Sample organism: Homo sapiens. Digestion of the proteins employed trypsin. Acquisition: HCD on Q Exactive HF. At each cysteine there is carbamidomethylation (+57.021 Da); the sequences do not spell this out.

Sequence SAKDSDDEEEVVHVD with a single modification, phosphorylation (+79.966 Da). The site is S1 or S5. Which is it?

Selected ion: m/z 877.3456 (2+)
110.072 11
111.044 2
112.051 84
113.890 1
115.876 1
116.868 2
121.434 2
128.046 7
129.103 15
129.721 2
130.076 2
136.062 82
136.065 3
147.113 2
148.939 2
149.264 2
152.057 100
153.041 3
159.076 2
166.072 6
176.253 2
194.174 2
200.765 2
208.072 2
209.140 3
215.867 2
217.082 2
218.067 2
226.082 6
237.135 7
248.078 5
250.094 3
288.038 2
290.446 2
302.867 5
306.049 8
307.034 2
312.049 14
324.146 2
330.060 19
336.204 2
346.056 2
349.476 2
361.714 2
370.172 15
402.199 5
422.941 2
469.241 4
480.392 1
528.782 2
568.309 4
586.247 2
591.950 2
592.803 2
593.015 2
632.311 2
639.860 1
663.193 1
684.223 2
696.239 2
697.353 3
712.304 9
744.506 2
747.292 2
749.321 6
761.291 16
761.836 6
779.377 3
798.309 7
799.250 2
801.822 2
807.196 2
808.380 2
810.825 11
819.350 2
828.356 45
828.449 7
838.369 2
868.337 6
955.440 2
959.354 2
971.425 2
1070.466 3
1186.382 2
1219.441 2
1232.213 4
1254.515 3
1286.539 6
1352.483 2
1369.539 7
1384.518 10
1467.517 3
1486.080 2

The peptide is SAKDS[Phospho]DDEEEVVHVD, with the modification on S5. The ion evidence from b4 at 402.199, y13++ at 798.309 and y12 at 1467.517 matches a modified S5 and not a modification on S1.

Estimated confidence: 99%
Assignments: 110.072 -> imm. H; 159.076 -> b2; 336.204 -> int. VVH; 370.172 -> y3; 402.199 -> b4; 469.241 -> y4; 568.309 -> y5; 586.247 -> b6-H3PO4; 684.223 -> b6; 697.353 -> y6; 712.304 -> b13-H3PO4++; 749.321 -> y13-H3PO4++; 761.291 -> b13++; 761.836 -> b14-H3PO4++; 798.309 -> y13++; 799.250 -> b7; 801.822 -> b14-H2O++; 808.380 -> y7-H2O; 810.825 -> b14++; 828.356 -> precursor-H3PO4++; 868.337 -> precursor-H2O++; 955.440 -> y8; 959.354 -> b9-H3PO4; 1070.466 -> y9; 1186.382 -> b10; 1254.515 -> y11-H3PO4; 1286.539 -> b12-H3PO4; 1352.483 -> y11; 1369.539 -> y12-H3PO4; 1384.518 -> b12; 1467.517 -> y12